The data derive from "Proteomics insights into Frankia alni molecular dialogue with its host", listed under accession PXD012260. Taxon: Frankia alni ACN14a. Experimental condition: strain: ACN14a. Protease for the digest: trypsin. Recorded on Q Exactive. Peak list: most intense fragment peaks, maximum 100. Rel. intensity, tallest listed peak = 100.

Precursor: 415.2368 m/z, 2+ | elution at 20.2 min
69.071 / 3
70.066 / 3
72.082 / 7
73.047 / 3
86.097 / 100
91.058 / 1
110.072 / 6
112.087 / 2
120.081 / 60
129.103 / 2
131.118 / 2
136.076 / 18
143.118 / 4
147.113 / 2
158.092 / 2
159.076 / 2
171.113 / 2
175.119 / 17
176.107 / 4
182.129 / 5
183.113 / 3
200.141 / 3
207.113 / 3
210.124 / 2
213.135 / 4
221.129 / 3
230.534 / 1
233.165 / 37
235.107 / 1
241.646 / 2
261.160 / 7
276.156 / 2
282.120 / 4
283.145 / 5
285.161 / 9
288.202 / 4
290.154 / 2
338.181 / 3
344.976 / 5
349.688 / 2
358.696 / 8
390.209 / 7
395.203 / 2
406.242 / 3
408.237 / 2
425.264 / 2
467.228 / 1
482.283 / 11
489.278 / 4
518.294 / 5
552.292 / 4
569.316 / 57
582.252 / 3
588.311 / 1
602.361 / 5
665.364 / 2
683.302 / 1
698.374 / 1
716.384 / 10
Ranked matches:
#1 IFSGHLR - very strong
Modified residues: none; Molecular formula: C38H60N12O9; Error: -1.9 ppm; Cleavages seen: 6 of 6; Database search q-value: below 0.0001; Residues whose order the peaks leave open: none
Peak assignments: 86.10 imm L/I | 110.07 imm H | 112.09 imm R-NH3 | 120.08 imm F | 158.09 y1-NH3 | 175.12 y1 | 207.11 internal FS-CO | 233.17 a2 | 235.11 internal FS | 241.65 y4 2+ | 261.16 b2 | 276.16 y5-H2O 2+ | 282.12 internal SGH | 285.16 y5 2+ | 288.20 y2 | 349.69 y6-H2O 2+ | 358.70 y6 2+ | 395.20 internal SGHL | 408.24 y3-NH3 | 425.26 y3 | 482.28 y4 | 552.29 y5-NH3 | 569.32 y5 | 698.37 y6-H2O | 716.38 y6